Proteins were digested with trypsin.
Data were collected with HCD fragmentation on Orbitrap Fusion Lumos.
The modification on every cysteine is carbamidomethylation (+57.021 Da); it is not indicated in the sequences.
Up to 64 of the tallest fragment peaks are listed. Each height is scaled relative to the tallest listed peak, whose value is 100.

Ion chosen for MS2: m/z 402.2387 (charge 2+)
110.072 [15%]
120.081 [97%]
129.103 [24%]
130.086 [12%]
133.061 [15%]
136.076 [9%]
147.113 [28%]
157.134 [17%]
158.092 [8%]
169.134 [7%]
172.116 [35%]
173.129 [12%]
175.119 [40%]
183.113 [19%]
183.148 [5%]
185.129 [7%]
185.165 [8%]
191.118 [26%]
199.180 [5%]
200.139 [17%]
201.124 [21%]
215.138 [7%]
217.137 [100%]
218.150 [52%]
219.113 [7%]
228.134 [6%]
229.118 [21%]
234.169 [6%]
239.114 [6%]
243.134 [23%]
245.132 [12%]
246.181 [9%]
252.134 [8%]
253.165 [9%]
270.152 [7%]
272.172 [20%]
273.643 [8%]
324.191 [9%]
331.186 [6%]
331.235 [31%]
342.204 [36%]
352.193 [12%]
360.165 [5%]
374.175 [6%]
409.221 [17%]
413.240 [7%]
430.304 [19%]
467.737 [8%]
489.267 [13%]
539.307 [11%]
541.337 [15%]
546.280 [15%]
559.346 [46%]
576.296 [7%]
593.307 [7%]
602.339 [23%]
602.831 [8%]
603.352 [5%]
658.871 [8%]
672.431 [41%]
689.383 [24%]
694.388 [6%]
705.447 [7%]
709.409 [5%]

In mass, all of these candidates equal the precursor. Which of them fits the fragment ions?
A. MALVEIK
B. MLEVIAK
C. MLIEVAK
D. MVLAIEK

MLEVIAK, labeled B.

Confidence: 0.99
Fragment ions: 147.113: y1, 218.150: y2, 331.235: y3, 430.304: y4, 559.346: y5, 672.431: y6, 245.132: b2, 374.175: b3, 129.103: y1-18, 130.086: y1-17, 200.139: y2-18, 201.124: y2-17, 541.337: y5-18, 217.137: a2, 324.191: LEV-18 internal, 342.204: LEV internal, 413.240: EVIA internal